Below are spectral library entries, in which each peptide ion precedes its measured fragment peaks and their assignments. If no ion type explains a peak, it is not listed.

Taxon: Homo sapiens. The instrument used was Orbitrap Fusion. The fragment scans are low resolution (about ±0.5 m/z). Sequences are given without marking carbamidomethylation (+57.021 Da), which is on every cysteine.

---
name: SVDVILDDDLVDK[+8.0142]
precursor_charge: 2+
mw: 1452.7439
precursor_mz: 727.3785
ions:
  - [302.09, 100, "b(3)"]
  - [159.07, 86, "a(2)"]
  - [187.06, 61, "b(2)"]
  - [940.46, 41, "y(8)"]
  - [1053.52, 33, "y(9)"]
  - [401.18, 26, "b(4)"]
  - [941.42, 25, "y(8)+i"]
  - [827.37, 24, "y(7)"]
  - [1054.51, 22, "y(9)+i"]
  - [373.18, 20, "a(4)"]
  - [270.15, 18, "y(2)"]
  - [712.24, 16, "y(6)"]
  - [369.20, 16, "y(3)"]
  - [482.28, 14, "y(4)"]
  - [1267.58, 14, "y(11)"]
  - [597.24, 11, "y(5)"]
  - [1268.57, 11, "y(11)+i"]
  - [828.34, 11, "y(7)+i"]
  - [155.06, 7, "y(1)"]
  - [137.09, 6, "y(1)-H2O"]
Certainty: confident, 99%

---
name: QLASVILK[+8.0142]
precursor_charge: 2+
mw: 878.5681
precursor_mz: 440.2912
ions:
  - [137.14, 100, "y(1)-H2O"]
  - [155.17, 83, "y(1)"]
  - [268.18, 81, "y(2)"]
  - [481.22, 62, "b(5)-H2O"]
  - [638.45, 47, "y(6)"]
  - [214.16, 38, "a(2)"]
  - [567.38, 38, "y(5)"]
  - [381.28, 35, "y(3)"]
  - [594.32, 35, "b(6)-H2O"]
  - [431.40, 24, "parent-H2O^2"]
  - [480.33, 22, "y(4)"]
  - [224.12, 19, "b(2)-H2O"]
  - [250.17, 16, "y(2)-H2O"]
  - [101.07, 14, "a(1)"]
Certainty: confident, 99%

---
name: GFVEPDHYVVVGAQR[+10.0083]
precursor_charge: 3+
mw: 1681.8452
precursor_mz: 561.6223
ions:
  - [177.08, 100, "a(2)"]
  - [738.43, 60, "y(7)"]
  - [901.47, 56, "y(8)"]
  - [639.37, 54, "y(6)"]
  - [441.21, 46, "y(4)"]
  - [540.29, 44, "y(5)"]
  - [205.12, 40, "b(2)"]
  - [185.15, 37, "y(1)"]
  - [681.47, 35, "y(12)-H2O^2"]
  - [519.98, 29, "y(9)^2"]
  - [902.45, 28, "y(8)+i"]
  - [739.46, 26, "y(7)+i"]
  - [625.74, 25, "y(11)^2"]
  - [640.37, 18, "y(6)+i"]
  - [1038.48, 14, "y(9)"]
  - [304.20, 13, "b(3)"]
  - [217.12, 11, "b(4)^2"]
  - [433.13, 10, "b(4)"]
Certainty: confident, 99%

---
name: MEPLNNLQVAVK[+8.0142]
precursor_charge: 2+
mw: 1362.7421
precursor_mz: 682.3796
ions:
  - [552.53, 100, "y(10)^2 or y(5)"]
  - [893.46, 83, "y(8)"]
  - [233.10, 57, "a(2)"]
  - [1103.60, 43, "y(10)"]
  - [325.21, 41, "y(3)"]
  - [1006.54, 38, "y(9)"]
  - [779.46, 37, "y(7)"]
  - [155.12, 33, "y(1)"]
  - [894.46, 32, "y(8)+i"]
  - [261.04, 31, "b(2)"]
  - [137.10, 30, "y(1)-H2O"]
  - [1104.63, 28, "y(10)+i"]
  - [424.32, 25, "y(4)"]
  - [665.42, 21, "y(6)"]
  - [1007.55, 19, "y(9)+i"]
  - [254.16, 18, "y(2)"]
  - [780.43, 18, "y(7)+i"]
  - [535.30, 16, "y(5)-NH3"]
  - [762.37, 13, "y(7)-NH3"]
Certainty: confident, 99%